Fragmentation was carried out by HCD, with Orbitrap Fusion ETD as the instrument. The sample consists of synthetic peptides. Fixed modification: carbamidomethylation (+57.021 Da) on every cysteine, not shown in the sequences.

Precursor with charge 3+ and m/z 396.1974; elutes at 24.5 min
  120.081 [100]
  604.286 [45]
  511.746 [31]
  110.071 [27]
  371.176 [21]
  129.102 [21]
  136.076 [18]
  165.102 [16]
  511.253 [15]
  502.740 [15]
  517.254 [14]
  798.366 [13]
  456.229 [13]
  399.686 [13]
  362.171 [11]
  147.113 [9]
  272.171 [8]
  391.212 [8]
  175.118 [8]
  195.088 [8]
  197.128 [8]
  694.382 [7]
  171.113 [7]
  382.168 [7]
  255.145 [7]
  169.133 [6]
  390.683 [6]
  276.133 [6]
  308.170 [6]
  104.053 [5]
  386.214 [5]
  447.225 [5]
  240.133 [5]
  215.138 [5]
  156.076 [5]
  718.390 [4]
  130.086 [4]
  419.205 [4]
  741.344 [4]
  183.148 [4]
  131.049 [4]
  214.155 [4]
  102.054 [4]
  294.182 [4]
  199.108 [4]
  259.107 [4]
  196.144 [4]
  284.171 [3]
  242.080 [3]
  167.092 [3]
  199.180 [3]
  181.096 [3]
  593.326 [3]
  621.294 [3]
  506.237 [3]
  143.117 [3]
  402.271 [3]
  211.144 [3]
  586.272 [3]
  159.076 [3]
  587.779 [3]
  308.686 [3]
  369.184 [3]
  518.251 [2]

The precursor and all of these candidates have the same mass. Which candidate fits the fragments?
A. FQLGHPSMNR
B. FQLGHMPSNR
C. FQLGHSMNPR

Answer: C, FQLGHSMNPR.

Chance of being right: 99%
Peak labels: y1 (175.118) | y2 (272.171) | y3 (386.214) | y4 (517.254) | y5 (604.286) | y6 (741.344) | y6++ (371.176) | y7 (798.366) | y7++ (399.686) | y8++ (456.229) | b2 (276.133) | y2-NH3 (255.145) | y3-NH3 (369.184) | y5-H2O (586.272) | y6-H2O++ (362.171) | y7-H2O++ (390.683) | y8-H2O++ (447.225) | y9-H2O++ (511.253) | y9-NH3++ (511.746) | b2-NH3 (259.107) | int LG-CO (143.117) | int GH-CO (167.092) | int LG (171.113) | int GH (195.088) | int LGH (308.170) | immonium M (104.053) | immonium H (110.071) | immonium F (120.081) | y4 isotope (518.251)